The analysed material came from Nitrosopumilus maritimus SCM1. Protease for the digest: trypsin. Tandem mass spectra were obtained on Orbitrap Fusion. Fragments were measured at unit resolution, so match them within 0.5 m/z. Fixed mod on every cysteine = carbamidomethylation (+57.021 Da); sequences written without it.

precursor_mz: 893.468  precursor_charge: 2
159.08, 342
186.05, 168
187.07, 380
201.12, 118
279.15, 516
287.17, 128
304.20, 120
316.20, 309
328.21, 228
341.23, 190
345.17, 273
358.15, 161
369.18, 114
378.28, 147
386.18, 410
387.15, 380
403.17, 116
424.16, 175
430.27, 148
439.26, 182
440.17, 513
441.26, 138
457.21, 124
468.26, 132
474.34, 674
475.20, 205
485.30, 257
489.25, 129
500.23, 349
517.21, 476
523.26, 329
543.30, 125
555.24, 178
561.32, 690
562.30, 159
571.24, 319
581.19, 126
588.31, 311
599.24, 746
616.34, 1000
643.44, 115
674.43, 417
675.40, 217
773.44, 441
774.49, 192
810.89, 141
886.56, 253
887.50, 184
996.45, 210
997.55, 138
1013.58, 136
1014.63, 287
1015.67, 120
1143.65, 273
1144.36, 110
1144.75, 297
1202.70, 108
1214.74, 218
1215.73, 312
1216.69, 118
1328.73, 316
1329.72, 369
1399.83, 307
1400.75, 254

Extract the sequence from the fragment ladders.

Converting the precursor at m/z 893.468 (2+) to neutral mass gives 1784.921 Da.

Reading the y ions from the C-terminus, with water plus a proton (19.018) as the start:
y 474.34: +455.32 = a gap, not read here
y 561.32: +86.98 = S
y 674.43: +113.11 = L/I
y 773.44: +99.01 = V
y 886.56: +113.12 = L/I
y 1014.63: +128.07 = K/Q
y 1143.65: +129.02 = E
y 1214.74: +71.09 = A
y 1328.73: +113.99 = N
y 1399.83: +71.10 = A
Taking the last y ion from MH+ leaves 386.10 = a gap, not read here

b series read N-terminus first; origin at a proton (1.007):
b 187.07: +186.06 = a gap that may be W, or A + D, or E + G, or S + V (this step gives no order)
b 316.20: +129.13 = E
b 643.44: +327.24 = a gap, not read here
b 1013.58: +370.14 = a gap, not read here

Across the two ladders, b 316.20 to the complement of y 1399.83: 70.91 = A

Together the steps give <gap 186.06>EAANAE(K/Q)LVLS<gap 455.32>, with each open stretch written as its mass. L stands for leucine or isoleucine, which have the same mass.

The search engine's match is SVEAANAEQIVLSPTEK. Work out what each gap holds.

Gap 186.06 -> SV (186.100)
Gap 455.32 -> PTEK (455.238)
Calculated mass 1784.916 Da; observed 1784.921 Da.

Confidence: 0.99
Peak identities: 159.08 is a2, 187.07 is b2, 316.20 is b3, 369.18 is b4-H2O, 430.27 is a5, 440.17 is b5-H2O, 441.26 is b5-H2O isotope, 457.21 is y4-NH3, 474.34 is y4, 475.20 is y4 isotope, 543.30 is y5-H2O, 555.24 is b6-NH3, 561.32 is y5, 562.30 is y5 isotope, 643.44 is b7, 674.43 is y6, 675.40 is y6 isotope, 773.44 is y7, 774.49 is y7 isotope, 886.56 is y8, 887.50 is y8 isotope, 996.45 is b10-NH3, 1013.58 is b10, 1014.63 is y9, 1015.67 is y9 isotope, 1143.65 is y10, 1214.74 is y11, 1328.73 is y12, 1399.83 is y13, 1400.75 is y13 isotope